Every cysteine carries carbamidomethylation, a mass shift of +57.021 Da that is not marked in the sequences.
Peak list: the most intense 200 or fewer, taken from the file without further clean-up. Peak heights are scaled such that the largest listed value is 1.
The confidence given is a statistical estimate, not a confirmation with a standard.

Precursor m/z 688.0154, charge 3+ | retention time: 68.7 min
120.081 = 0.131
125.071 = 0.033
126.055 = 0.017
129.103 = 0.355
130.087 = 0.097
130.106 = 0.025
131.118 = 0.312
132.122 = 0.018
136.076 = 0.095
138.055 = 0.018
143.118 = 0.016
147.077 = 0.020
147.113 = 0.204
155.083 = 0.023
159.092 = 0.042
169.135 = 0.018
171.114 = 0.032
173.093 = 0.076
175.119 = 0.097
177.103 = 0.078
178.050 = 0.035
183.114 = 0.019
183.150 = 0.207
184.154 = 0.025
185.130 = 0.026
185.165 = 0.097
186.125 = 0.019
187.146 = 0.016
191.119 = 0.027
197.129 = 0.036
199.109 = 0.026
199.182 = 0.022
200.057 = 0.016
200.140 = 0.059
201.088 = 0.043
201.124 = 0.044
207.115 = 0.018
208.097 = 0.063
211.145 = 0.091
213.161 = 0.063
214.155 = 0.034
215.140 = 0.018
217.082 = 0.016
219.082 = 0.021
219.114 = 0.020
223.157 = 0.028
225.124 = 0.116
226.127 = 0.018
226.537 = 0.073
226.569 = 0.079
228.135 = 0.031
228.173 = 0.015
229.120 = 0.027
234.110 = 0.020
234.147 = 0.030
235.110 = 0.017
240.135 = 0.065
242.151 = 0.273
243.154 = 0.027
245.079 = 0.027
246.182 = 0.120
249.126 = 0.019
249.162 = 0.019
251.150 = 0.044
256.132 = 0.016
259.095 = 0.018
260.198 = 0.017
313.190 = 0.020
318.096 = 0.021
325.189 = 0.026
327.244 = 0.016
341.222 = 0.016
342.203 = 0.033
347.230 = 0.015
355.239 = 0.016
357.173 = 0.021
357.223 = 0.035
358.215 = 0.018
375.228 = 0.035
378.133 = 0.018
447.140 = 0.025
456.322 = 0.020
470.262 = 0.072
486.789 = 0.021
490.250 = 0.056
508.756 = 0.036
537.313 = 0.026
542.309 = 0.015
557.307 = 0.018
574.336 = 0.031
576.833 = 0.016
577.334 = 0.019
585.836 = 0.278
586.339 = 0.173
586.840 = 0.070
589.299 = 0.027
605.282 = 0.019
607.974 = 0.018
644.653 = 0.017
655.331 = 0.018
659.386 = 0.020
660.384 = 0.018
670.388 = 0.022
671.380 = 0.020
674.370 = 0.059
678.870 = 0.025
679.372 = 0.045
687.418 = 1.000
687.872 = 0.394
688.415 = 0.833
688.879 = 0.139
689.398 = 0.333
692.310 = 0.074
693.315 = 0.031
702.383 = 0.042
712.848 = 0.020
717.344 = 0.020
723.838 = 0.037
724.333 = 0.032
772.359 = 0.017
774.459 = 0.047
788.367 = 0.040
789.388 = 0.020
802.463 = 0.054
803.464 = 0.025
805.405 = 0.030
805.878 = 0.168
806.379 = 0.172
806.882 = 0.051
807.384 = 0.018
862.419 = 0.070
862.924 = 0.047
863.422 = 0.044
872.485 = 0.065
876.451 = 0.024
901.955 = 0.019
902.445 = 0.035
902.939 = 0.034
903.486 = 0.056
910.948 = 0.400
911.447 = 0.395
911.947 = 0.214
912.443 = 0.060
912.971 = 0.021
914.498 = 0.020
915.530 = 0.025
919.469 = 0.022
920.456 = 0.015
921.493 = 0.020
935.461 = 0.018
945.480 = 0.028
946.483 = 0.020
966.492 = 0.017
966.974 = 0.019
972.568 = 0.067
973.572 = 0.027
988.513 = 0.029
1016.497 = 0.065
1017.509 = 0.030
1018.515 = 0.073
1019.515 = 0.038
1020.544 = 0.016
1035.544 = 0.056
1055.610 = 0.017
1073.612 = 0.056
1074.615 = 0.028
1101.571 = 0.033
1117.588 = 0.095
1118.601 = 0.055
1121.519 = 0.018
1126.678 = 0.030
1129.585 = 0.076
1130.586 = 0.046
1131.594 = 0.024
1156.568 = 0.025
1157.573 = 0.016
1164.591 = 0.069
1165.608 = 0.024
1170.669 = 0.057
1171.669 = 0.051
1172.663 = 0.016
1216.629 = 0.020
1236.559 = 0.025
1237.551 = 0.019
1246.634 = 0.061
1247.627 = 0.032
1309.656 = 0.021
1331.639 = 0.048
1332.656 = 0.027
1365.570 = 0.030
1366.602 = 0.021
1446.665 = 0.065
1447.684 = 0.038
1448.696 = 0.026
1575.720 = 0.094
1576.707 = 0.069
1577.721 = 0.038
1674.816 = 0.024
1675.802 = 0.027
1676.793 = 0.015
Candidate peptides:
1) LQPIWDRYNAISDDEVK (near certain)
Modifications: none; Theoretical neutral mass: 2061.0167 Da; Precursor mass error: +3.7 ppm; Share of listed intensity explained: 28%; Backbone bonds with an ion: 11 of 16; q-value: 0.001; Species: Fervidobacterium pennivorans; Order taken from the database: L1-Q2, W5-D6, R7-A10
Assigned peaks: 129.103 -> y1-H2O+, 130.087 -> y1-NH3+, 130.106 -> y1-H2O+ M+1, 136.076 -> imm. Y, 147.113 -> y1+, 159.092 -> imm. W, 214.155 -> a2+, 225.124 -> b2-NH3+, 226.127 -> b2-NH3+ M+1, 228.173 -> y2-H2O+, 242.151 -> b2+, 243.154 -> b2+ M+1, 246.182 -> y2+, 318.096 -> internal-SDD, 375.228 -> y3+, 447.140 -> internal-SDDE, 490.250 -> y4+, 605.282 -> y5+, 655.331 -> y11++, 692.310 -> y6+, 693.315 -> y6+ M+1, 788.367 -> y7-NH3+, 805.405 -> y7+, 805.878 -> y13++, 806.379 -> y13++ M+1, 806.882 -> y13++ M+2, 807.384 -> y13++ M+3, 862.419 -> y14++, 862.924 -> y14++ M+1, 863.422 -> y14++ M+2, 902.445 -> y15-NH3++, 902.939 -> y15-NH3++ M+1, 910.948 -> y15++, 911.447 -> y15++ M+1, 911.947 -> y15++ M+2, 912.443 -> y15++ M+3, 1309.656 -> y11+

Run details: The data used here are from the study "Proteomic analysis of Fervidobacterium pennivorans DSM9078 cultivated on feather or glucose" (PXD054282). Taxonomy: Fervidobacterium pennivorans DSM 9078. Proteins were extracted by bead-beating, briefly run into SDS-PAGE as a single band, alkylated and digested with trypsin. Peptides were analysed on an Orbitrap Exploris 480 in data-dependent mode and quantified by spectral counting. The proteins underwent trypsin digestion. MS/MS acquired on Orbitrap Exploris 480.